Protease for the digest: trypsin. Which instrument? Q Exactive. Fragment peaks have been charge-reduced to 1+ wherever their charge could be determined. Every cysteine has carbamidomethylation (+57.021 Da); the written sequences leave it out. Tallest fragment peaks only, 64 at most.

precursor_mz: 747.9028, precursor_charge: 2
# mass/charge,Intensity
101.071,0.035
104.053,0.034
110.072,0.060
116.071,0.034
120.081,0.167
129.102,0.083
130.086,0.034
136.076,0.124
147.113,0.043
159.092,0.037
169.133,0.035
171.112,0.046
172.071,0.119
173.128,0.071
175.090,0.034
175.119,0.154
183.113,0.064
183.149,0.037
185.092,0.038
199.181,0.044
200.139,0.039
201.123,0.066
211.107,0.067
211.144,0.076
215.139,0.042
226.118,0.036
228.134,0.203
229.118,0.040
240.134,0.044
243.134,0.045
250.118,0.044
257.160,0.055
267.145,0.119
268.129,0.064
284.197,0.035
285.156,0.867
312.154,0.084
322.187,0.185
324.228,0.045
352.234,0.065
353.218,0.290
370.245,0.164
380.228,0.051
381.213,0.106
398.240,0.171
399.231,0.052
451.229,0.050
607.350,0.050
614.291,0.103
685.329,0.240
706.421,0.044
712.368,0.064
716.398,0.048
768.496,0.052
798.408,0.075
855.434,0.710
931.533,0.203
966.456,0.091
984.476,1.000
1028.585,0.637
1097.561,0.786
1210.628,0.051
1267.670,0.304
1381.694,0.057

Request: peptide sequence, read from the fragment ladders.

Neutral precursor mass: 1493.791 Da, from m/z 747.9028 at charge 2+.

y series, read from the C-terminus, beginning at water plus a proton (19.018):
y1 175.119: +156.101 = R
y2 322.187: +147.068 = F
y3 451.229: +129.042 = E
y4 614.291: +163.062 = Y
y5 685.329: +71.038 = A
y6 798.408: +113.079 = L/I
y7 855.434: +57.026 = G
y8 984.476: +129.042 = E
y9 1097.561: +113.085 = L/I
y11 1267.670: +170.109 = perhaps A + V, or G + L/I (order unknown)
MH+ - last y ion: 227.13 = perhaps A + R, or L/I + N, or Q + V (order unknown)

Beginning at a proton (1.007), read the b ions from the N-terminus:
b2 228.134: +227.127 = perhaps A + R, or L/I + N, or Q + V (order unknown)
b3 285.156: +57.022 = G
b4 398.240: +113.084 = L/I

Reading, N- to C-terminus: [227.127]GLLEGLAYEFR (unresolved stretches are given as masses). Any L could be I.

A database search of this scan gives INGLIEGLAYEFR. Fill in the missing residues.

227.127 Da is IN, whose residues add up to 227.127.
Whole peptide: calculated 1493.788 Da, measured 1493.791.

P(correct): 0.99
Fragment ions: [(120.081, "Imm-F"), (136.076, "Imm-Y"), (171.112, "int. GL"), (172.071, "int. NG"), (175.119, "y1"), (200.139, "a2"), (211.107, "b2-17"), (215.139, "int. IE-28"), (228.134, "b2"), (243.134, "int. IE"), (257.160, "a3"), (267.145, "b3-18"), (268.129, "b3-17"), (284.197, "int. GLI"), (285.156, "b3"), (322.187, "y2"), (370.245, "a4"), (380.228, "b4-18"), (381.213, "b4-17"), (398.240, "b4"), (451.229, "y3"), (614.291, "y4"), (685.329, "y5"), (798.408, "y6"), (855.434, "y7"), (984.476, "y8"), (1097.561, "y9"), (1267.670, "y11")]